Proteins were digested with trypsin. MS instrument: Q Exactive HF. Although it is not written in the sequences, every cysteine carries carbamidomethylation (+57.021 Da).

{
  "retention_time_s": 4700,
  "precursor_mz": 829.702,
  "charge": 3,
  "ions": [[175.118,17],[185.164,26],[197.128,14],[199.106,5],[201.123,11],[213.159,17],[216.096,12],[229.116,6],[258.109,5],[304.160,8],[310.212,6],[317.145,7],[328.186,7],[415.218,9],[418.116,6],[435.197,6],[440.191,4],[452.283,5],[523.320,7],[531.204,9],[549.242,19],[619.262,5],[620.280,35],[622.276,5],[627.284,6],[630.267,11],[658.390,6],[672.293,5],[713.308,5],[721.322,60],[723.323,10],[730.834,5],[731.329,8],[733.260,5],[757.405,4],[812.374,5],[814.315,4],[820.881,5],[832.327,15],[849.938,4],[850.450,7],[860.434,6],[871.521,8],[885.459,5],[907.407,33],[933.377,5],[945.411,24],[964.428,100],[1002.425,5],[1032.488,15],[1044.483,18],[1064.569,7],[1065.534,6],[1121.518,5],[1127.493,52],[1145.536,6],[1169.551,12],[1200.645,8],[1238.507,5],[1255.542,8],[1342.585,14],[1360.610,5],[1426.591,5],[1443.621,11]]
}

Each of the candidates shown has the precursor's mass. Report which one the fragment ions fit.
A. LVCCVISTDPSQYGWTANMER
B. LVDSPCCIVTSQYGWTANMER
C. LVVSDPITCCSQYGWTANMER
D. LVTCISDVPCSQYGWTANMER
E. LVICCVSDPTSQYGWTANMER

(B)
Matched b and y ions by option: 14 for A, 21 for B, 14 for C, 14 for D and 16 for E.

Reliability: fairly high
Fragment annotation: 175.12 y1, 185.16 a2, 201.12 internal VT, 213.16 b2, 216.10 internal SQ, 304.16 y2, 317.15 internal TSQ, 328.19 b3, 415.22 b4, 435.20 y3, 531.20 internal PCCI, 549.24 y4, 620.28 y5, 630.27 internal PCCIV, 672.29 b6, 713.31 y12-H2O^2+, 721.32 y6, 814.32 b7-H2O, 832.33 b7, 907.41 y7, 945.41 b8, 964.43 y8, 1044.48 b9, 1127.49 y9, 1145.54 b10, 1238.51 y10-NH3, 1255.54 y10, 1342.59 y11, 1360.61 b12, 1426.59 y12-NH3, 1443.62 y12